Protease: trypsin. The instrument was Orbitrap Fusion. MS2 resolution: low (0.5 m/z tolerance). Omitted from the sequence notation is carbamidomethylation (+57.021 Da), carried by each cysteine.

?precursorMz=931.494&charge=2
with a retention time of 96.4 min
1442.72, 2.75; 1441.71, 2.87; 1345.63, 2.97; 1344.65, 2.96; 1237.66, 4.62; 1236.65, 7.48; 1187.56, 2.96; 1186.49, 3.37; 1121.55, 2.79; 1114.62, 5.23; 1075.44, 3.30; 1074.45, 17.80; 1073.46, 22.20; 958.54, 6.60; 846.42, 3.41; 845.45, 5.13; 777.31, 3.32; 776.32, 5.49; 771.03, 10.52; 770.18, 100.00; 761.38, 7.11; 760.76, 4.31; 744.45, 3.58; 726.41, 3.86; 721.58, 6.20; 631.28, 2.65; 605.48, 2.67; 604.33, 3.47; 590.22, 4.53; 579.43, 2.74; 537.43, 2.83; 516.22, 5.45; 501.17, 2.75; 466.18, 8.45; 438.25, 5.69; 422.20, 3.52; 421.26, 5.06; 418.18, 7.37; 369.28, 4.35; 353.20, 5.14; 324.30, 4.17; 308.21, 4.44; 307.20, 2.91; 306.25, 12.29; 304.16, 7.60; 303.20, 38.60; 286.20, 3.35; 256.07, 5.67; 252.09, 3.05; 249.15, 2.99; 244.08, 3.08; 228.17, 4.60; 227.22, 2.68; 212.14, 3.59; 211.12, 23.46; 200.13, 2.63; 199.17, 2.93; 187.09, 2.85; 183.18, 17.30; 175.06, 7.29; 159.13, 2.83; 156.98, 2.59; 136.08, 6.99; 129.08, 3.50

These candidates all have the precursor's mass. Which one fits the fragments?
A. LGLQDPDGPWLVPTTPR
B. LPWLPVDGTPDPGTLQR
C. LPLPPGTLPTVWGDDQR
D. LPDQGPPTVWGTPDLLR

C. For the b and y ions, the match counts are 2 for A, 4 for B, 15 for C and 5 for D.

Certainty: confident, 99%
Peaks accounted for: 159.13 -> immonium W, 175.06 -> y1, 183.18 -> a2, 211.12 -> b2, 286.20 -> y2-NH3, 303.20 -> y2, 306.25 -> b3-H2O, 324.30 -> b3, 418.18 -> y3, 421.26 -> b4, 516.22 -> y4-NH3, 537.43 -> y9^2, 590.22 -> y5, 770.18 -> y14^2, 776.32 -> y6, 777.31 -> y6 M+1, 1073.46 -> y9, 1074.45 -> y9 M+1, 1186.49 -> y10, 1187.56 -> y10 M+1, 1344.65 -> y12, 1345.63 -> y12 M+1, 1441.71 -> y13, 1442.72 -> y13 M+1